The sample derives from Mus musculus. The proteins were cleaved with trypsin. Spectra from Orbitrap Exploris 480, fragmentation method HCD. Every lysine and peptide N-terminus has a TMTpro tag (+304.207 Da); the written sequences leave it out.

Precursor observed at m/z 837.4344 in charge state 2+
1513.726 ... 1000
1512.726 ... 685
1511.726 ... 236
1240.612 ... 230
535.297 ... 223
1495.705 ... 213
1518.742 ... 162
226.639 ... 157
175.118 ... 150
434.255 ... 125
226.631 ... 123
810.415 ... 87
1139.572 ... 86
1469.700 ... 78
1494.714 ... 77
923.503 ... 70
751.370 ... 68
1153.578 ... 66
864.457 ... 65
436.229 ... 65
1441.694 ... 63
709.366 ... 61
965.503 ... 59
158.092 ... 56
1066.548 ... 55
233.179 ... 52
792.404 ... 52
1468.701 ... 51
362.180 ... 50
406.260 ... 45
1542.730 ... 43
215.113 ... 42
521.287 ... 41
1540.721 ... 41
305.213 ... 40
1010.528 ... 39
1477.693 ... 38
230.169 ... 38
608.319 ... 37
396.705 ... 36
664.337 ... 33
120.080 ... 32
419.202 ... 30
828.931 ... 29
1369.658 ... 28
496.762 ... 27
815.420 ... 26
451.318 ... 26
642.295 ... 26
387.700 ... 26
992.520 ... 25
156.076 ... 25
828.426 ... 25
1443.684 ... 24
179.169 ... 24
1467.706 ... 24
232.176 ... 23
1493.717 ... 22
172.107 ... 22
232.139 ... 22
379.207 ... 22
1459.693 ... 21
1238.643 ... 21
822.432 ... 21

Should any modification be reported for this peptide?
No.

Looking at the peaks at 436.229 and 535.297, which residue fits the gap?
Observed 99.068, residue mass 99.068, matched to valine (V).

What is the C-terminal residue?
Arginine, written R.

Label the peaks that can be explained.
175.118,y1
232.139,y2
379.207,y3
436.229,y4
535.297,y5
664.337,y6
751.370,y7
864.457,y8
965.503,y9
1066.548,y10
1153.578,y11
1240.612,y12
434.255,b1
521.287,b2
608.319,b3
709.366,b4
810.415,b5
923.503,b6
1010.528,b7
1139.572,b8
1238.643,b9
158.092,y1-NH3
215.113,y2-NH3
362.180,y3-NH3
419.202,y4-NH3
792.404,b5-H2O
992.520,b7-H2O
406.260,a1
828.426,parent-H2O(2+)
120.080,Imm-F
305.213,cleaved tag
828.931,parent-H2O(2+) iso1

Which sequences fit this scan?
#1 ESSTTLSEVGFGR	99%